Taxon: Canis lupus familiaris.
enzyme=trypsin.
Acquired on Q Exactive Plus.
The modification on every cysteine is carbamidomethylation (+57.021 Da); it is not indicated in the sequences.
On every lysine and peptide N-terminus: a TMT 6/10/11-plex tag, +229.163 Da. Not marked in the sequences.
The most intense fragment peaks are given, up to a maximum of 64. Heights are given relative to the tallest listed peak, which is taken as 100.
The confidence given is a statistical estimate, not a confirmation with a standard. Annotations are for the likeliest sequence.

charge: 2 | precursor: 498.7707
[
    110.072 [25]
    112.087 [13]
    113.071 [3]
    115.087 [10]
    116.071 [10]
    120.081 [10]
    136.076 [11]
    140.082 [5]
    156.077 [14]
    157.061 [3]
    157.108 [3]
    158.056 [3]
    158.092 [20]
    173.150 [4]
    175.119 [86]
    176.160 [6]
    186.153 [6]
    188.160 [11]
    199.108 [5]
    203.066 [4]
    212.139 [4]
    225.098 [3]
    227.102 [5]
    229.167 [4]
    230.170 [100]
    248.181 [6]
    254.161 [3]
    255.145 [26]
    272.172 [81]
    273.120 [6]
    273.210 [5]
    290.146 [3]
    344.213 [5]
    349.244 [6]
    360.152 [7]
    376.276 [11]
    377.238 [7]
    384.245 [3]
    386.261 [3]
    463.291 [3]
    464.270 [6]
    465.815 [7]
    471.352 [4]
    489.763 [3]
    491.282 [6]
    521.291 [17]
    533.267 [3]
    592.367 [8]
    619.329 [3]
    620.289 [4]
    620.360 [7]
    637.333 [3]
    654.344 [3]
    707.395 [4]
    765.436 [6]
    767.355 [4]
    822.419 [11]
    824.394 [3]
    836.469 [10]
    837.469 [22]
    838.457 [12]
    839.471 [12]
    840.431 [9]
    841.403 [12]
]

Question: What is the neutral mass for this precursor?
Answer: 995.527 Da; that is (m/z − 1.00728) times 2.

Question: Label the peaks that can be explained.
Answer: 175.12 (y1), 290.15 (y2), 533.27 (y5), 377.24 (b1), 464.27 (b2), 521.29 (b3), 620.36 (b4), 707.40 (b5), 822.42 (b6), 157.11 (y1-H2O), 158.09 (y1-NH3), 273.12 (y2-NH3), 360.15 (y3-NH3), 349.24 (a1), 592.37 (a4), 489.76 (p-H2O++), 112.09 (immonium R-NH3), 120.08 (immonium F), 230.17 (tag ion)

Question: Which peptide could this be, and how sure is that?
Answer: FSGVSDR, 0.99